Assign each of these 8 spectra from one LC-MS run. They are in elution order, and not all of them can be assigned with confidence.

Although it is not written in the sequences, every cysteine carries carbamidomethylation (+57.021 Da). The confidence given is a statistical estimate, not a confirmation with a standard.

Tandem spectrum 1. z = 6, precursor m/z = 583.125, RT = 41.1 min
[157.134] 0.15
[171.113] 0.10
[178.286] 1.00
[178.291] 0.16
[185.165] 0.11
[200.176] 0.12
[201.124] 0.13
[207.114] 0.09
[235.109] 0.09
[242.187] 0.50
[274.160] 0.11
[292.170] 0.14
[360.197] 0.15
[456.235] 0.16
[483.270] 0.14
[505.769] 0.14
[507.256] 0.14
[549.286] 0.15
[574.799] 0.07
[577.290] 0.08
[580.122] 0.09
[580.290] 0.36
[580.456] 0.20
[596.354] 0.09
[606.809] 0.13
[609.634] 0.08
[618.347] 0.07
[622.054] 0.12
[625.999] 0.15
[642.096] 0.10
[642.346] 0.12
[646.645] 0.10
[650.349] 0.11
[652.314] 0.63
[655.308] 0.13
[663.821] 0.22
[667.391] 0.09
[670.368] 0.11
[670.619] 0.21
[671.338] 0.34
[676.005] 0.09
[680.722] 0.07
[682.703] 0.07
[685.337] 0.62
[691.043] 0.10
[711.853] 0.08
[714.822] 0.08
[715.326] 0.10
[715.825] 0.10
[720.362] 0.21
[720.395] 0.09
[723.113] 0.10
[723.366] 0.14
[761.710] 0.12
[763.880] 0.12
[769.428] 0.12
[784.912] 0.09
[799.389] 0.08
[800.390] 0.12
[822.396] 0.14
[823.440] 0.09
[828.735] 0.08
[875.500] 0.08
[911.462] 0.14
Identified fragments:
  201.124 y(2)-NH3
  456.235 y(9)++
  483.270 y(5)
  505.769 y(10)++
  549.286 y(11)++
  580.122 precursor-NH3^6
  580.290 precursor-NH3^6 iso1
  580.456 precursor-NH3^6 iso2
  596.354 y(6)
  652.314 b(17)+++
  655.308 y(13)-NH3++
  663.821 y(13)++
  667.391 y(7)
  685.337 b(18)+++
  711.853 y(14)-NH3++
  720.362 y(14)++
  799.389 b(21)+++
  911.462 y(9)
Peptide candidates:
1. RPGMYTDTTRPNHLGQEVIDNSVDEALAGHAK picked at isotope +1: 0.85
2. something else: 0.15

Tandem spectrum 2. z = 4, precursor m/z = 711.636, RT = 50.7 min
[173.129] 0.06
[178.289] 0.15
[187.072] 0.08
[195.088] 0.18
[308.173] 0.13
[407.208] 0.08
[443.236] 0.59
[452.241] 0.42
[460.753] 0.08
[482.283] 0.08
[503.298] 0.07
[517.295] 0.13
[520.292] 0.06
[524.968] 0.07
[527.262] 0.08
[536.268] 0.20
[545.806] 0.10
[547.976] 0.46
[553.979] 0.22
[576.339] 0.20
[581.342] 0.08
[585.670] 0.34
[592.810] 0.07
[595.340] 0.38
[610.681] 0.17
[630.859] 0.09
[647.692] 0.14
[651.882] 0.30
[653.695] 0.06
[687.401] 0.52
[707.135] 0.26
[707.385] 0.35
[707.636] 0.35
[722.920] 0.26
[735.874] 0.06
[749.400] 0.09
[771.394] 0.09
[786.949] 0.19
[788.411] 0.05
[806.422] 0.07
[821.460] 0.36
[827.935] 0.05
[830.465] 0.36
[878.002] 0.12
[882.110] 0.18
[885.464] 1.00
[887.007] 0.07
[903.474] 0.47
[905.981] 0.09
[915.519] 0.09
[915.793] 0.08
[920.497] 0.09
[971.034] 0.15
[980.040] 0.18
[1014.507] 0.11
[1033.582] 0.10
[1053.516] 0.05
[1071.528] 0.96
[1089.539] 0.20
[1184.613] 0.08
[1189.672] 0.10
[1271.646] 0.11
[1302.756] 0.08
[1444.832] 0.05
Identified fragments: no ion series assigned
Peptide candidates: unidentified

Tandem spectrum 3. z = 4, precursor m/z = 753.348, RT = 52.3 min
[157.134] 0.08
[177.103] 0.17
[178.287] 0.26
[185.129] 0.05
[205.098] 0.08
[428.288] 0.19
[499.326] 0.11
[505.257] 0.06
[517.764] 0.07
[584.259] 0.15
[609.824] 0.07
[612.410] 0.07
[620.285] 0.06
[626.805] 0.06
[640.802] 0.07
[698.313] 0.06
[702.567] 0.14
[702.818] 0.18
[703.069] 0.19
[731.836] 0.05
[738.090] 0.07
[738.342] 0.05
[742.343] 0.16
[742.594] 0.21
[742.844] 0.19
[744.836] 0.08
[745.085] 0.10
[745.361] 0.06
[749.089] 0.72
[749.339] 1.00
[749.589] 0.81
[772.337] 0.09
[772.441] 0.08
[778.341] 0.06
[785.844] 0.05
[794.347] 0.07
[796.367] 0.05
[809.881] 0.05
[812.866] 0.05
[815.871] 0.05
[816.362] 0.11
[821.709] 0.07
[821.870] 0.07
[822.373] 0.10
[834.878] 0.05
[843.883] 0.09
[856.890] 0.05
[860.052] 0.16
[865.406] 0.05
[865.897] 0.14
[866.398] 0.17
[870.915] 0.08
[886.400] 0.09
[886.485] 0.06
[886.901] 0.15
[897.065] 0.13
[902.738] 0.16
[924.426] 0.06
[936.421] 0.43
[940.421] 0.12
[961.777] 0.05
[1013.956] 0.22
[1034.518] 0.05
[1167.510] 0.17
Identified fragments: no ion series assigned
Peptide candidates: not identified

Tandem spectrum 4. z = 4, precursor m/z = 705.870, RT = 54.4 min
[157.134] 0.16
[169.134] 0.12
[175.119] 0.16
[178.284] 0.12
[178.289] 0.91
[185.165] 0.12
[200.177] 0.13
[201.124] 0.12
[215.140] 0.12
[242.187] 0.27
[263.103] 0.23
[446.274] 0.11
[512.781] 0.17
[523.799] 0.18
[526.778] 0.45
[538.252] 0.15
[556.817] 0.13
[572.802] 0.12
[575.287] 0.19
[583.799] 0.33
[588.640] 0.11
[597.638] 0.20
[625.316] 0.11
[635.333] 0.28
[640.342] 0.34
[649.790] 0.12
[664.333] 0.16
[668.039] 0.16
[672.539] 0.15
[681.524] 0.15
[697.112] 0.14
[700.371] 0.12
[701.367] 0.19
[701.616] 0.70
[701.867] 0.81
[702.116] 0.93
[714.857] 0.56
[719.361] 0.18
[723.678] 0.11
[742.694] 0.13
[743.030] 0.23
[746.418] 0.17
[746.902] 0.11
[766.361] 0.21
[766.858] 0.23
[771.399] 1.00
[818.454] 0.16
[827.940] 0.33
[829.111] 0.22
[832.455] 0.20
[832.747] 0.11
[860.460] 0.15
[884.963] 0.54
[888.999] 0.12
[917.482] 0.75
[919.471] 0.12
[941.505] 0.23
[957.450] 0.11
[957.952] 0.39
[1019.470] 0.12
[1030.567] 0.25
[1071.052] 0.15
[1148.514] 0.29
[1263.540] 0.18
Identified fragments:
  175.119 y(1)
  215.140 internal IT
  446.274 y(4)
  526.778 b(9)++
  575.287 b(10)-NH3++
  583.799 b(10)++
  597.638 b(15)+++
  635.333 b(16)+++
  640.342 b(11)++
  664.333 y(13)++
  701.367 precursor-H2O++++
  701.616 precursor-NH3++++
  701.867 precursor-NH3++++ iso1
  702.116 precursor-NH3++++ iso2
  714.857 y(14)++
  746.418 y(8)
  771.399 y(15)++
  827.940 y(16)++
  860.460 y(9)
  884.963 y(17)++
  917.482 y(10)
  941.505 y(18)++
  1030.567 y(11)
Peptide candidates:
1. M(ox)LNKPVE(-h2o)ELNIITCHLGNGGSVSAIR: 0.20
2. M(ox)LNKPVEE(-h2o)LNIITCHLGNGGSVSAIR: 0.20
3. something else: 0.60

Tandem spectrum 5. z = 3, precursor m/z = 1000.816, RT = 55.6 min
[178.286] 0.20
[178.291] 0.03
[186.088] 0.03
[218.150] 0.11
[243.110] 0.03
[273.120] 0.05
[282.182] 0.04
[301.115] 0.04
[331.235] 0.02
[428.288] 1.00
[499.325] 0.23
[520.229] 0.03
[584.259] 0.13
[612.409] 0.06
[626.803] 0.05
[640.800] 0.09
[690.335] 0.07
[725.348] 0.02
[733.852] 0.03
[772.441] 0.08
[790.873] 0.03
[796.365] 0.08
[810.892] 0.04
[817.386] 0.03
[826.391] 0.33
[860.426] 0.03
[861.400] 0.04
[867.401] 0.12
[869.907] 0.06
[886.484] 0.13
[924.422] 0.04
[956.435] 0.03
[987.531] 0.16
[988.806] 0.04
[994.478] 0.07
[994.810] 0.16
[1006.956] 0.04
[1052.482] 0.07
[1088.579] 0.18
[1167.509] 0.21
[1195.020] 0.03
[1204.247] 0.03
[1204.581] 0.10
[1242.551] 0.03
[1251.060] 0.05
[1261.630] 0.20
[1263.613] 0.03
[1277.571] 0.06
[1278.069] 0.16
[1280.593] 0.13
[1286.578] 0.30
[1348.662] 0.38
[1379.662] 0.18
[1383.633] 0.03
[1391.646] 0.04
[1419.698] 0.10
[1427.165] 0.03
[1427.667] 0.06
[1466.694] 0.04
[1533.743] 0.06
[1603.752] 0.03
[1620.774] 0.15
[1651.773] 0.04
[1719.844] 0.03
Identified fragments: no ion series assigned
Peptide candidates: unassigned

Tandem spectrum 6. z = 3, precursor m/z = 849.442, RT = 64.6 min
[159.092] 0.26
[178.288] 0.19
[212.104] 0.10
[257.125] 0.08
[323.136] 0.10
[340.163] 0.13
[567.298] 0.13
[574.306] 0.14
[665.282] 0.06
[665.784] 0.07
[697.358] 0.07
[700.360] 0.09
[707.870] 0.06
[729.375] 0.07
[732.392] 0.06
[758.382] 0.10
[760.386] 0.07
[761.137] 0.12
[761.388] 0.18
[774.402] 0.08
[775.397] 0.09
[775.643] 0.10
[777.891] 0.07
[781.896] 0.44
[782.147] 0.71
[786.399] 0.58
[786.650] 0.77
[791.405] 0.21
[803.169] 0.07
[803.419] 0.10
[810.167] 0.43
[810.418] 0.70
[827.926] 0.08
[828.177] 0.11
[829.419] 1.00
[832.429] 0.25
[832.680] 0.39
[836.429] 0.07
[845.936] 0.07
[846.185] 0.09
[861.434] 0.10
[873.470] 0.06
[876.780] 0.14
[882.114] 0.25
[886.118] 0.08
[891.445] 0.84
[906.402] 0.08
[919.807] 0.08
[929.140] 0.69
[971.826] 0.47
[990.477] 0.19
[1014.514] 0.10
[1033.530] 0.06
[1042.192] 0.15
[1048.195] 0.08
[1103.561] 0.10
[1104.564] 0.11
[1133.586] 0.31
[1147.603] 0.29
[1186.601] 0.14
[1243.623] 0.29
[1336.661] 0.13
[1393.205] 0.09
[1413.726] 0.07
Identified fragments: no ion series assigned
Peptide candidates: none found

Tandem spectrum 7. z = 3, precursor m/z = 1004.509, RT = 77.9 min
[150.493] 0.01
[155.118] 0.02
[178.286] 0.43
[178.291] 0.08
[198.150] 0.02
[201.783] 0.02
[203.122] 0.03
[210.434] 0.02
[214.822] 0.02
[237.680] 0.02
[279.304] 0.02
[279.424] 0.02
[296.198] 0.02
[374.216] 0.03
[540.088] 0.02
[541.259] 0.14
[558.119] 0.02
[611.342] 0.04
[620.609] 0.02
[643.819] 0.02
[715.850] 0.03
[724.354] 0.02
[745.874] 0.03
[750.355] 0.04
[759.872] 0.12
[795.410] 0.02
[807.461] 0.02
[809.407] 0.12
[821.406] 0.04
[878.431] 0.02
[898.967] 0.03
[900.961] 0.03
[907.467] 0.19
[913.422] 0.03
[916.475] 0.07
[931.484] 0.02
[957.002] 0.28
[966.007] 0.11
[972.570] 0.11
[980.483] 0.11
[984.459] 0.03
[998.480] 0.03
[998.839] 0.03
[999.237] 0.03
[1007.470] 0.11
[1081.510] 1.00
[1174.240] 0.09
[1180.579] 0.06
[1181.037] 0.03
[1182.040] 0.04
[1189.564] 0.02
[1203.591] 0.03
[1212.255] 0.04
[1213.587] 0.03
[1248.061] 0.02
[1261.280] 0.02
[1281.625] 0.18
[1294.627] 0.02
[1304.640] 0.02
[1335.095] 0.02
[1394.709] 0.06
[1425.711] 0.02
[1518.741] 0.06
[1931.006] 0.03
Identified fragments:
  374.216 y(3)
  541.259 y(9)++
  611.342 internal PVTE(me)AV
  643.819 b(12)-H2O++
  724.354 b(13)++
  750.355 y(6)
  759.872 b(14)++
  809.407 b(15)++
  821.406 b(7)
  878.431 b(8)
  907.467 b(17)-H2O++
  913.422 y(7)
  916.475 b(17)++
  957.002 b(18)-H2O++
  966.007 b(18)++
  984.459 y(8)
  998.839 precursor-NH3+++
  1007.470 b(9)
  1081.510 y(9)
  1180.579 y(10)
  1203.591 b(11)
  1281.625 y(11)
  1304.640 b(12)
  1394.709 y(12)
  1518.741 b(14)
  1931.006 b(18)
Peptide candidates:
1. KTAEDYLGEPVTE(me)AVITVPAYFNDAQR: 0.90

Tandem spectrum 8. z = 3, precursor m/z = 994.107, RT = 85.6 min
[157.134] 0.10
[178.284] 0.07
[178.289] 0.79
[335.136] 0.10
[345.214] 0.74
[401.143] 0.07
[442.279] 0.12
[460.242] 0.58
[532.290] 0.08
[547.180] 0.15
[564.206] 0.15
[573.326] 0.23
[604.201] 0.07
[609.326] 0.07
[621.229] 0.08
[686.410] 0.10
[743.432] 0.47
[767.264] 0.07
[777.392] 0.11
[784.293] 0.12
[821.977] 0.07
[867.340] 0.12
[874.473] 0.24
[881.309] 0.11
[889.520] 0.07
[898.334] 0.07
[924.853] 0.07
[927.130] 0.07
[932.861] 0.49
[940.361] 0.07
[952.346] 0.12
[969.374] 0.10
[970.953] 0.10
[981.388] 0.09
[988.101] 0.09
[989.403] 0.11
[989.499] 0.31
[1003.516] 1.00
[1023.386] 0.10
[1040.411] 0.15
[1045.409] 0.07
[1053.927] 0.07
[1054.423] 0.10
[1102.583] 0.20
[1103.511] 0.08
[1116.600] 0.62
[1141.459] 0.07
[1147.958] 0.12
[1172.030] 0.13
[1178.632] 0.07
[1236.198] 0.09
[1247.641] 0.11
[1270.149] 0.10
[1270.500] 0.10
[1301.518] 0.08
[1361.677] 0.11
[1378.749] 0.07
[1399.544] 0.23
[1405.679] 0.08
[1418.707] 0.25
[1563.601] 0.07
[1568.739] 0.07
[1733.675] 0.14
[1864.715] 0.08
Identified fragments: no ion series assigned
Peptide candidates: no peptide assigned

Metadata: Sample organism: Escherichia coli. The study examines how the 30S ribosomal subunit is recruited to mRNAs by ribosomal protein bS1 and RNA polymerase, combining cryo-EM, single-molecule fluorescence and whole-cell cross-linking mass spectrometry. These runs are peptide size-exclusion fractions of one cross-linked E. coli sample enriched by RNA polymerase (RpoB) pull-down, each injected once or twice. Sample details: fraction: peptide SEC fraction 7. Proteins were proteolysed with trypsin. Peptides were fragmented with HCD and the spectra were recorded on Orbitrap Fusion Lumos.